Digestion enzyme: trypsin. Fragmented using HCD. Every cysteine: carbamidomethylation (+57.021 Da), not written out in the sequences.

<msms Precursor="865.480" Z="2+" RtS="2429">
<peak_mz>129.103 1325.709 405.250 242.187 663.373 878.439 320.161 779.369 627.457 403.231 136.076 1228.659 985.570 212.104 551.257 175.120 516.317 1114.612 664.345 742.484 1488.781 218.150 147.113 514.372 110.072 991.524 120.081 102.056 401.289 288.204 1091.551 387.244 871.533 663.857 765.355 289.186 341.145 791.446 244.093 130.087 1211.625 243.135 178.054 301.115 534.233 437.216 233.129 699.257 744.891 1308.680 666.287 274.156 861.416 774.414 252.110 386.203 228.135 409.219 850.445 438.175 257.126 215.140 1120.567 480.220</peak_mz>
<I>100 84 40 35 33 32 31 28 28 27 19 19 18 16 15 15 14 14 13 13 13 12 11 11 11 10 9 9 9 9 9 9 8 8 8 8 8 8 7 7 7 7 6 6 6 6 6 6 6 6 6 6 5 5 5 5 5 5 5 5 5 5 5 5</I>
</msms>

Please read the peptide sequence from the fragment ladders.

Precursor record: m/z 865.480 | charge 2+ | neutral mass 1728.945 Da.

y ladder, read from the C-terminal end, beginning with water plus a proton (19.018):
y1 175.120: +156.102 = R
y2 288.204: +113.084 = L/I
y3 401.289: +113.085 = L/I
y4 514.372: +113.083 = L/I
y5 627.457: +113.085 = L/I
y6 742.484: +115.027 = D
y7 871.533: +129.049 = E
y8 985.570: +114.037 = N
y9 1114.612: +129.042 = E
y10 1228.659: +114.047 = N
y11 1325.709: +97.050 = P
y12 1488.781: +163.072 = Y
What remains between the final y ion and the whole peptide (MH+)? 241.17 = a gap that may be K + L/I (this step gives no order)

Take a proton (1.007) as the start and read the b series from the N-terminus:
b2 242.187: +241.180 = a gap that may be K + L/I (this step gives no order)
b3 405.250: +163.063 = Y

Result: [gap 241.180]YPNENEDLLLLR, incomplete where a mass is shown. Read L as L or I.

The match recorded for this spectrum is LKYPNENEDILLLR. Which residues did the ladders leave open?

241.180: LK, 241.179 by calculation
Peptide mass: 1728.941 Da (calculated).

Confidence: 0.99
Fragment ions: 102.056 is Imm-E | 136.076 is Imm-Y | 175.120 is y1 | 242.187 is b2 | 288.204 is y2 | 341.145 is internal PNE | 387.244 is b3-H2O | 401.289 is y3 | 405.250 is b3 | 514.372 is y4 | 627.457 is y5 | 699.257 is internal PNENED | 742.484 is y6 | 744.891 is y12^2 | 871.533 is y7 | 985.570 is y8 | 1114.612 is y9 | 1211.625 is y10-NH3 | 1228.659 is y10 | 1308.680 is y11-NH3 | 1325.709 is y11 | 1488.781 is y12